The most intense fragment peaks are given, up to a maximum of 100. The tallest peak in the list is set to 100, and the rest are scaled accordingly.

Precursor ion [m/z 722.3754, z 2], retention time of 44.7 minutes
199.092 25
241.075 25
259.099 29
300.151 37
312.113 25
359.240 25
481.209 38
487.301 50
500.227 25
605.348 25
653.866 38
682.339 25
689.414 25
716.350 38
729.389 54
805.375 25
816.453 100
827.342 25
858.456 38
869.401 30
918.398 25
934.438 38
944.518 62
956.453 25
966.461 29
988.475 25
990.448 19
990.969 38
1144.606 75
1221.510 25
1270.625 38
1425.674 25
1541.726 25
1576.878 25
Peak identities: b3 (300.151), y3 (359.240), y4 (487.301), b5 (500.227), y7 (816.453), b8-NH3 (827.342), y8 (944.518), y10 (1144.606)
Proposed peptide: GLEEAQSEIQALR 0.90
Precursor mass error: -0.2 ppm; Intensity explained: 34%; Bond coverage: 5 of 12; Species: Mus musculus; Measured neutral mass: 1442.736 Da; Order taken from the database: G1-E3, E4-A5, S7-I9, A11-R13

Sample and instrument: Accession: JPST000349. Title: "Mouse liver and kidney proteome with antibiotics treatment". The material is from Mus musculus. The sample: material: liver. Protein cleavage by trypsin. Source instrument: TripleTOF 5600.